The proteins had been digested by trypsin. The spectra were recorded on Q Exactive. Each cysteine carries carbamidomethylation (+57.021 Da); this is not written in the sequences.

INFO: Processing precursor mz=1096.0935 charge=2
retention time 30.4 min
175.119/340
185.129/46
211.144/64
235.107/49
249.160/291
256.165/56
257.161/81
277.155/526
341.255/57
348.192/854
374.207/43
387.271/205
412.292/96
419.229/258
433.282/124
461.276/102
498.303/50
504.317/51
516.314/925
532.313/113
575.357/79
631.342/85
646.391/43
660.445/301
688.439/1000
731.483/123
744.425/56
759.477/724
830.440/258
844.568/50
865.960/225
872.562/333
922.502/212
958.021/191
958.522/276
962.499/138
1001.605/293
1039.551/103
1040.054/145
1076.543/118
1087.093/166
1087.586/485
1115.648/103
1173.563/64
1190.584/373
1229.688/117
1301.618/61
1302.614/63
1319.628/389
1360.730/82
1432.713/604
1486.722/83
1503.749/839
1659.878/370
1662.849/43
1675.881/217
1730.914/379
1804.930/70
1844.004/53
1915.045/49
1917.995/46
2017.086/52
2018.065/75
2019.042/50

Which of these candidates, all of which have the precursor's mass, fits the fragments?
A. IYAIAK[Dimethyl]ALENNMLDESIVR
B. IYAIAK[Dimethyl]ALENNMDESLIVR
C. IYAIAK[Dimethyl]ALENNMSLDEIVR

It's C: IYAIAK[Dimethyl]ALENNMSLDEIVR. The counts of b and y ions that match are 31 for A, 31 for B and 35 for C.

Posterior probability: 0.90
Peak annotations:
- 688.439: b6
- 516.314: y4
- 348.192: b3
- 1503.749: y13
- 759.477: b7
- 1432.713: y12
- 277.155: b2
- 1087.586: parent-NH3^2+
- 1319.628: y11
- 1730.914: y15
- 1190.584: y10
- 1659.878: y14
- 175.119: y1
- 872.562: b8
- 660.445: a6
- 1001.605: b9
- 249.160: a2
- 958.522: y17^2+ M+1
- 419.229: internal YAIA
- 830.440: y14^2+
- 865.960: y15^2+
- 1675.881: b15
- 922.502: y16^2+
- 387.271: y3
- 958.021: y17^2+
- 1087.093: parent-H2O^2+
- 1040.054: y18^2+ M+1
- 962.499: y8
- 433.282: a4
- 731.483: a7
- 1076.543: y9
- 1229.688: b11
- 532.313: b5
- 1039.551: y18^2+
- 1115.648: b10
- 461.276: b4
- 412.292: internal AIAK[Dimethyl]
- 631.342: y5
- 1486.722: y13-NH3
- 1360.730: b12
- 257.161: y2-NH3
- 1804.930: b16
- 1173.563: y10-NH3
- 1302.614: y11-H2O M+1
- 1301.618: y11-H2O
- 341.255: internal IAK[Dimethyl]
- 744.425: y6
- 256.165: internal AIA
- 1844.004: y16
- 2017.086: b18
- 504.317: a5
- 844.568: a8
- 498.303: y4-H2O
- 235.107: internal YA
- 1915.045: y17
- 185.129: internal AI
- 1917.995: b17